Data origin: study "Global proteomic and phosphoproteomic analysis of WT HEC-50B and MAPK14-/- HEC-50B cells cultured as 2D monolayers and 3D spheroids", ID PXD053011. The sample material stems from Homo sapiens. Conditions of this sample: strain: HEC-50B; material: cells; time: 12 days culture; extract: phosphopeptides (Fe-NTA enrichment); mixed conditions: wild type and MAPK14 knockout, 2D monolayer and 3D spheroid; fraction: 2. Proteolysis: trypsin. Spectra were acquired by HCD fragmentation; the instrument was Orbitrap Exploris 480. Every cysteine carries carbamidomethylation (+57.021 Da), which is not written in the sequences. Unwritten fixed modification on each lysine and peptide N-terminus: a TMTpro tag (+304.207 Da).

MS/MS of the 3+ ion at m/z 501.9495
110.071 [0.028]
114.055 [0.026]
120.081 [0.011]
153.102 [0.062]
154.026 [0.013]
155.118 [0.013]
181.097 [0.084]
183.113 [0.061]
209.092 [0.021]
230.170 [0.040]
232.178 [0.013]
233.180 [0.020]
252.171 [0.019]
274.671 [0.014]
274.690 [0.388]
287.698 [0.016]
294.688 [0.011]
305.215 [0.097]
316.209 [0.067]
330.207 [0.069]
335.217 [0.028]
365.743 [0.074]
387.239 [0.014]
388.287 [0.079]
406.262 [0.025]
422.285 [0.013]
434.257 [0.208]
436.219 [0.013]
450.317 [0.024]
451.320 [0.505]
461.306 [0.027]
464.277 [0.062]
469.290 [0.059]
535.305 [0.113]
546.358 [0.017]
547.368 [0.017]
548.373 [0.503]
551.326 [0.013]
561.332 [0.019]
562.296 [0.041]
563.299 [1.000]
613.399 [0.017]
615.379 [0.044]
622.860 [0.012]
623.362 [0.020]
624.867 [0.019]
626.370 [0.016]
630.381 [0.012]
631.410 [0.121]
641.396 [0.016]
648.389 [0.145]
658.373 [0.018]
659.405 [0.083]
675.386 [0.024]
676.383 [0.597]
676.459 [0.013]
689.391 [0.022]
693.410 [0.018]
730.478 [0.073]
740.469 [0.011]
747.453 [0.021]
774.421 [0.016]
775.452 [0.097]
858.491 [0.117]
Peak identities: 451.320 [y1 +K] | 548.373 [y2 +P] | 274.690 [y2++] | 434.257 [b1 +E] | 563.299 [b2 +E] | 676.383 [b3 +I] | 775.452 [b4 +V] | 631.410 [y3-H3PO4] | 316.209 [y3-H3PO4++] | 730.478 [y4-H3PO4] | 365.743 [y4-H3PO4++] | 422.285 [y5-H3PO4++] | 658.373 [b3-H2O] | 858.491 [b5-H3PO4] | 406.262 [a1] | 535.305 [a2] | 648.389 [a3] | 747.453 [a4] | 469.290 [precursor-H3PO4+++] | 305.215 [whole tag]
ID: EEIVT[Phospho]PK
Probability: 99%
Next best: nothing close
Elemental formula: C52[13C]14H113N10[15N]4O22P; Bond coverage: 6 of 6; Taxon: Homo sapiens; Precursor neutral mass: 1502.827 Da